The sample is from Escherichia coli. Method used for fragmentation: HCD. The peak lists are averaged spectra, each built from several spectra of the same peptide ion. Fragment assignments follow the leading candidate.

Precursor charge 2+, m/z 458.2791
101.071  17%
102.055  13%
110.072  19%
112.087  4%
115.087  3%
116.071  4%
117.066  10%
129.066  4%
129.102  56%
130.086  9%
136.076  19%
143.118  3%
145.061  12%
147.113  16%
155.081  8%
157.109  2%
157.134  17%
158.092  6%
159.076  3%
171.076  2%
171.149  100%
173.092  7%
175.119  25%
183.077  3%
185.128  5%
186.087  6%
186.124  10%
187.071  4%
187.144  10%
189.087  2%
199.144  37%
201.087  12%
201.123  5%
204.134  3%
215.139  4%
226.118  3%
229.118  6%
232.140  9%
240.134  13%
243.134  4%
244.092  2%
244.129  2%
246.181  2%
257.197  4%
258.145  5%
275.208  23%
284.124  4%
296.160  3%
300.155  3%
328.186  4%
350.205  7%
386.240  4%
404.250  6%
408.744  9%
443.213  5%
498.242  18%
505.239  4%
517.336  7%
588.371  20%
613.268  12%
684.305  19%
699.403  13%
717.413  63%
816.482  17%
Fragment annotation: 147.113 = y(1), 275.208 = y(2), 404.250 = y(3), 517.336 = y(4), 588.371 = y(5), 717.413 = y(6), 816.482 = y(7), 408.744 = y(7)(2+), 199.144 = b(2), 328.186 = b(3), 129.102 = y(1)-H2O, 130.086 = y(1)-NH3, 257.197 = y(2)-H2O, 386.240 = y(3)-H2O, 699.403 = y(6)-H2O, 350.205 = y(6)-H2O(2+), 171.149 = a(2), 157.134 = internal AL-CO, 173.092 = internal EA-CO, 183.077 = internal EA-H2O, 185.128 = internal AL, 201.087 = internal EA, 201.123 = internal VE-CO, 215.139 = internal LE-CO, 229.118 = internal VE, 240.134 = internal EK-H2O, 243.134 = internal LE, 258.145 = internal EK, 300.155 = internal VEA, 443.213 = internal EALE, 102.055 = immonium E
Sequence: VVEALEKK (0.99)
Modified residues: none; Calculated monoisotopic mass: 914.5437 Da; Matched intensity: 66%; Backbone bonds with an ion: 7 of 7; From protein: ATP-dependent RNA helicase RhlB (rhlB, P0A8J8); Location: 20-27; Protein's organism: Escherichia coli; Stretches of unproven order: none